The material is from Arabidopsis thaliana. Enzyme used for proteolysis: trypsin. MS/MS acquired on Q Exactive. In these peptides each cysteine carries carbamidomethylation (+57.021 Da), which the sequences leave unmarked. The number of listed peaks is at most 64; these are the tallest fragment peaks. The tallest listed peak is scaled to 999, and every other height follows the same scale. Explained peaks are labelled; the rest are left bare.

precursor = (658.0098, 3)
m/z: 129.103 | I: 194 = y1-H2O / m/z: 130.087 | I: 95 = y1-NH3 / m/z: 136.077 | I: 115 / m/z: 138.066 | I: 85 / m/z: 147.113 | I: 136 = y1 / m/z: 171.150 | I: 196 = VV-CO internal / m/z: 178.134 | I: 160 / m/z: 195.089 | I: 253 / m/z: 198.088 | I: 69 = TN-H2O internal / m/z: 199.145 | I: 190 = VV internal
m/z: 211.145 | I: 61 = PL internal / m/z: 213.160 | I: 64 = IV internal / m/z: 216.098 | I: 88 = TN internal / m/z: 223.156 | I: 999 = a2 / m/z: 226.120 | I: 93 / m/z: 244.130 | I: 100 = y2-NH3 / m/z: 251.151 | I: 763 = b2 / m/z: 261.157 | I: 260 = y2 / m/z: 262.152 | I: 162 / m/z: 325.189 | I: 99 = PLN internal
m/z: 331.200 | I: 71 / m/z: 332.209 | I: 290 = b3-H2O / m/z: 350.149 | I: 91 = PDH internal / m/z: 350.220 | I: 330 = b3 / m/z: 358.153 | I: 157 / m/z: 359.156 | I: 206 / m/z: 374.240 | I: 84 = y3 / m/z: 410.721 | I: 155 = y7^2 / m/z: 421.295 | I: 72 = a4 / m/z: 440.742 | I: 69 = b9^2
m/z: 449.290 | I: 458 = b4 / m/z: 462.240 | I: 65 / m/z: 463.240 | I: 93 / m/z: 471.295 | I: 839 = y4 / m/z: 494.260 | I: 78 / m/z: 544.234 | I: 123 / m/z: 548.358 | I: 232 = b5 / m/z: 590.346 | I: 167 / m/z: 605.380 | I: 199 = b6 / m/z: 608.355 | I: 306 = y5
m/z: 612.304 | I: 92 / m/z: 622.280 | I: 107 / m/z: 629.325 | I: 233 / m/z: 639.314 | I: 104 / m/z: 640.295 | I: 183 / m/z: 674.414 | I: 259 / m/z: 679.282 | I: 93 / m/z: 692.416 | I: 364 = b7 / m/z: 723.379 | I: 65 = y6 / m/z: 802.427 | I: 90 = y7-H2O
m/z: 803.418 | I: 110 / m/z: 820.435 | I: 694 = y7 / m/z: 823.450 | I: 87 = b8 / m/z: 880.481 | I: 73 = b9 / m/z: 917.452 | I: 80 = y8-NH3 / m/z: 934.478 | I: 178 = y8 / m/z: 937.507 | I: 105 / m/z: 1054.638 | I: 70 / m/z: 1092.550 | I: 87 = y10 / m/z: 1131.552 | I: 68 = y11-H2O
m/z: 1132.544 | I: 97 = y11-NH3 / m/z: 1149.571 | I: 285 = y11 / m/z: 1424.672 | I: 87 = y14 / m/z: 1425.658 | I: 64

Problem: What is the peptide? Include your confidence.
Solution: HIVVVGSMGGTNPDHPLNK, 0.99

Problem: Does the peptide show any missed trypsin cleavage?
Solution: There are none.

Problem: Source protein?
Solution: Uncharacterized protein At5g02240 (At5g02240, Q94EG6), residues 127 to 145 (not unique: other genes encoding it, 4).

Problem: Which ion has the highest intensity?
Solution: m/z 223.156, ion a2, the first 2 residues (HI), charge 1+, minus CO.